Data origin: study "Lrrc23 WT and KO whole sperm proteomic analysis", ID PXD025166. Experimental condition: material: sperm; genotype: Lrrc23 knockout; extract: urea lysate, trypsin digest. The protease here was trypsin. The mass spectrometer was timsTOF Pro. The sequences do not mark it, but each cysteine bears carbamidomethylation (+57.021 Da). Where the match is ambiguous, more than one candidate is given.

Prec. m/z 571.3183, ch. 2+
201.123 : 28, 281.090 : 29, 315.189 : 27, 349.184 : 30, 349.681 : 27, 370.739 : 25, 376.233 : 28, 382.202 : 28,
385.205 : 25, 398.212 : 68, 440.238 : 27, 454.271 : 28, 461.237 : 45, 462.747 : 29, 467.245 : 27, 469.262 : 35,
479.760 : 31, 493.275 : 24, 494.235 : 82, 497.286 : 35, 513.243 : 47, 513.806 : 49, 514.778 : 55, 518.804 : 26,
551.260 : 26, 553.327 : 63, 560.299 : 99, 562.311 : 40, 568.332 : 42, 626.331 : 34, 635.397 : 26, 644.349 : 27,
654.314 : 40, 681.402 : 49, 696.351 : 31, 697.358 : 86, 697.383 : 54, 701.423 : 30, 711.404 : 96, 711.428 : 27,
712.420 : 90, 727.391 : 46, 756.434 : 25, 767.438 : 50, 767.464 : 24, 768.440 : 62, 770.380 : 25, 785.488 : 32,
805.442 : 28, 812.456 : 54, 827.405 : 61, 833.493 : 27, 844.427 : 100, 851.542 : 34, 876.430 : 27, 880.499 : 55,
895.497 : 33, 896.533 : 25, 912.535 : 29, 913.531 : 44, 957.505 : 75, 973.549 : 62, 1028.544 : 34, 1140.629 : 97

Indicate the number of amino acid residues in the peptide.
Length: 10 residues.

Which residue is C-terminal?
Lysine (K)

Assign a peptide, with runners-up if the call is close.
LALFHVEQGK
Confidence in the match: 0.99
Alternatives: nothing close

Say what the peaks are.
844.427 → y_7
560.299 → y_5
697.358 → y_6
494.235 → HVEQ internal
957.505 → y_8
827.405 → y_7-NH3
514.778 → y_9^2+
681.402 → b_6
513.243 → FHVE internal
461.237 → y_4
562.311 → p-H2O^2+
497.286 → LFHV internal
1028.544 → y_9
349.184 → y_6^2+

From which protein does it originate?
Isoaspartyl peptidase/L-asparaginase (Asrgl1, Q8C0M9), residues 250 to 259.

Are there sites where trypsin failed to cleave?
Missed sites: 0.

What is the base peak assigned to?
m/z 844.427 is assigned as y_7, that is, the last 7 residues (FHVEQGK), charge 1+.

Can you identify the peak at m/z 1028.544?
The ion y_9 gives the peak at m/z 1028.544; it corresponds to the last 9 residues (ALFHVEQGK), charge 1+.